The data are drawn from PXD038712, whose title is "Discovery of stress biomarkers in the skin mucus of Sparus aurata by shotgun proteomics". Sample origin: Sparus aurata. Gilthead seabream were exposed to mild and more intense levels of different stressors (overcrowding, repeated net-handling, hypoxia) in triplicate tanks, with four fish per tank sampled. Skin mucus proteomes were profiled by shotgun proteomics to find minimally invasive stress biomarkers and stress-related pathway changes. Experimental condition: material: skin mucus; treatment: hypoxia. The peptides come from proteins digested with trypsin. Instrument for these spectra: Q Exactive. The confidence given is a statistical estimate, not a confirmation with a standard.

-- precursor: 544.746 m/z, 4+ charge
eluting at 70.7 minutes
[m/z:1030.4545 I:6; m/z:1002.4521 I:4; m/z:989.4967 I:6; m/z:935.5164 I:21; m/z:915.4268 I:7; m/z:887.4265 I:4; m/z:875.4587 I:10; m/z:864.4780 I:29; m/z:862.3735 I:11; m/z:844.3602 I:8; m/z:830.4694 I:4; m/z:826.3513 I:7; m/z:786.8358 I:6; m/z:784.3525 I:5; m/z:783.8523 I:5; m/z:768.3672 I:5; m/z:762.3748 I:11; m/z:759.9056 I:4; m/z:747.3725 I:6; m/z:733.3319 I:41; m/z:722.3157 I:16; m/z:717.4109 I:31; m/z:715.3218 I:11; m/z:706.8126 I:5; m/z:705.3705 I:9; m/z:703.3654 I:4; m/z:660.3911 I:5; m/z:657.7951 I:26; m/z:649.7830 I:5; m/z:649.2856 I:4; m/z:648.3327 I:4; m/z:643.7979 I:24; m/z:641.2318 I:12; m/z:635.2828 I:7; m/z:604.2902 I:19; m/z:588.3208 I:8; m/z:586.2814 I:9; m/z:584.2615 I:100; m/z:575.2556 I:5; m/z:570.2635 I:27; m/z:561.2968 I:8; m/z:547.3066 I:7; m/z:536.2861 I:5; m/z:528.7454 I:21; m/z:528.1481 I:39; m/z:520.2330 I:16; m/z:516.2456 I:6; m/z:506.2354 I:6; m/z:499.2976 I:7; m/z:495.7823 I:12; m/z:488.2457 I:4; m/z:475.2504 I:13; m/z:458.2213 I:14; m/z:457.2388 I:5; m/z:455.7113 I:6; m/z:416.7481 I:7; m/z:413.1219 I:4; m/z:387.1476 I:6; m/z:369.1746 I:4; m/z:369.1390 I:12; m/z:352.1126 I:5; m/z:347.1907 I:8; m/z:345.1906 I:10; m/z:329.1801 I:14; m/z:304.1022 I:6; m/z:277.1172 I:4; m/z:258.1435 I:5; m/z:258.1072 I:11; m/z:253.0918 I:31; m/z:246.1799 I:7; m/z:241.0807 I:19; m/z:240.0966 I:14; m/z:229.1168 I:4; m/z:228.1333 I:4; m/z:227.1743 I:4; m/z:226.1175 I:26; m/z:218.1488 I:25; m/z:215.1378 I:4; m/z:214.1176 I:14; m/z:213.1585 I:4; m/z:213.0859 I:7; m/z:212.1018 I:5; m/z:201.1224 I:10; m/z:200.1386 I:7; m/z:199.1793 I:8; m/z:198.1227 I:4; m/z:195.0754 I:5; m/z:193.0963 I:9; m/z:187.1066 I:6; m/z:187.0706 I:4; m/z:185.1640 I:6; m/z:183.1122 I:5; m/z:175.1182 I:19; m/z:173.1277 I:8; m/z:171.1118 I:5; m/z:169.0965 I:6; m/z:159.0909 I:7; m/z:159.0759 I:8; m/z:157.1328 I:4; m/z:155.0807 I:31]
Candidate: HDC(cam)DLLREQFEEEQEAK (prob. 0.70) or HDC(cam)DLIREQFEEEQEAK (prob. 0.30)
I/L variants: identical fragment masses.
Fragment assignments (top candidate): y2 +AK = 218.1488 | y3 +E = 347.1907 | y4 +Q = 475.2504 | y5 +E = 604.2902 | y6 +E = 733.3319 | y7 +E = 862.3735 | y12²⁺ = 768.3672 | b2 +HD = 253.0918 | b3 +C(cam) = 413.1219 | b4 +D = 528.1481 | b5 +L = 641.2318 | b7²⁺ +LR = 455.7113 | b8²⁺ +E = 520.2330 | b9²⁺ +Q = 584.2615 | b10²⁺ +F = 657.7951 | b11²⁺ +E = 722.3157 | b12²⁺ +E = 786.8358 | y2-H2O = 200.1386 | y2-NH3 = 201.1224 | y3-H2O = 329.1801 | y4-H2O = 457.2388 | y4-NH3 = 458.2213 | y5-H2O = 586.2814 | y6-H2O = 715.3218 | y7-H2O = 844.3602 | b9-H2O²⁺ = 575.2556 | b10-NH3²⁺ = 649.2856 | int(LL-CO) = 199.1793 | int(LL) = 227.1743 | int(DL) = 229.1168 | int(EQ-H2O) = 240.0966 | int(EQ) = 258.1072 | int(FE) = 277.1172 | int(EEQ-H2O) = 369.1390 | int(EEQ) = 387.1476 | b10-NH3²⁺ 13C = 649.7830
Probably co-isolated: GPAFGLTAEVK (2+), giving b2 = 155.0807 | b3 = 226.1175 | y2 = 246.1799 | y5 = 547.3066 | y6 = 660.3911 | y7 = 717.4109 | y8 = 864.4780 | y9 = 935.5164